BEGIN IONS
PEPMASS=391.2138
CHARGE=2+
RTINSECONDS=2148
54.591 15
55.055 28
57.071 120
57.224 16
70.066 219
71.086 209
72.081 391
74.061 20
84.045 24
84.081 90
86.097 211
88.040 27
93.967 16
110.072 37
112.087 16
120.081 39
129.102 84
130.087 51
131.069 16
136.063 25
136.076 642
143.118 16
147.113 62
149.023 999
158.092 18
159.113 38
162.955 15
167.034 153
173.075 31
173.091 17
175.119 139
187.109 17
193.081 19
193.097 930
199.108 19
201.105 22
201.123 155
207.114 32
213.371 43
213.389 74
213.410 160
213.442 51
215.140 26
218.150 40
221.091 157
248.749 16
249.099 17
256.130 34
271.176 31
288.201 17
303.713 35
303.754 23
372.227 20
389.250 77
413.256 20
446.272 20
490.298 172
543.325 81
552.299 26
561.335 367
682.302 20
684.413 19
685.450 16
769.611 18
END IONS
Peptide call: GYATTLR (near certain)
Mods: none
Molecular formula: C34H56N10O11
Precursor error: +0.1 ppm
Intensity explained: 45%
Backbone bonds with an ion: 5 of 6
From protein: Elongation factor G (fusA, A0A3F3HA15)
Measured neutral mass: 780.413 Da
Order not shown by the fragments: G1-Y2
Interpreted peaks:
74.061 → T immonium
86.097 → L/I immonium
112.087 → R-NH3 immonium
136.076 → Y immonium
158.092 → y1-NH3
173.091 → AT internal
175.119 → y1
193.097 → a2
215.140 → TL internal
221.091 → b2
271.176 → y2-NH3
288.201 → y2
372.227 → y3-NH3
389.250 → y3
490.298 → y4
543.325 → y5-H2O
561.335 → y5

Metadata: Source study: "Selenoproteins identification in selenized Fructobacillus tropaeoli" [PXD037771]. Organism: Fructobacillus tropaeoli. Experimental condition: strain: CRL 2034; material: cell-free extract; medium: MRSf; time: 24 h growth; extract: size-exclusion chromatography selenium peak fraction, trypsin digest. Cleavage enzyme: trypsin. Fragmentation: HCD; instrument: Q Exactive HF.